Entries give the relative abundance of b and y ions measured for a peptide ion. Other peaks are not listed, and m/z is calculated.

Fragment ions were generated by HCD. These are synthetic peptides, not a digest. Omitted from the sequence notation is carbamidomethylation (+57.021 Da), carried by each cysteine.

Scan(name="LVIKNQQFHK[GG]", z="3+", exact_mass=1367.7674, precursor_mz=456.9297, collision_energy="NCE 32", data=[(1043.538, 0.26, "y7"), (915.443, 0.82, "y6"), (801.400, 0.39, "y5"), (628.349, 0.66, "y9^2+"), (578.815, 0.68, "y8^2+"), (545.283, 0.34, "y3"), (398.215, 0.58, "y2"), (261.156, 0.60, "y1"), (213.160, 1.00, "b2")])

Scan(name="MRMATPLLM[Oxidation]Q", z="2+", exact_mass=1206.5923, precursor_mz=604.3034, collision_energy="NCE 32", data=[(1061.530, 0.19, "b9"), (914.495, 0.88, "b8"), (801.411, 1.00, "b7"), (617.333, 0.17, "y5"), (591.274, 0.46, "b5"), (531.269, 0.04, "b9^2+"), (490.226, 0.06, "b4"), (457.751, 0.12, "b8^2+"), (407.196, 0.10, "y3"), (401.209, 0.09, "b7^2+"), (344.667, 0.17, "b6^2+"), (294.112, 0.57, "y2"), (147.076, 0.40, "y1")])

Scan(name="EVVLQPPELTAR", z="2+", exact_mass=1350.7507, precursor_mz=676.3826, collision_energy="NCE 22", data=[(1123.647, 0.02, "y10"), (1024.579, 0.08, "y9"), (911.495, 0.16, "y8"), (783.436, 1.00, "y7"), (686.383, 0.03, "y6"), (569.329, 0.19, "b5"), (562.327, 0.03, "y10^2+"), (512.793, 0.01, "y9^2+"), (456.251, 0.03, "y8^2+"), (441.271, 0.11, "b4"), (392.222, 0.06, "y7^2+"), (328.187, 0.18, "b3"), (229.118, 0.08, "b2")])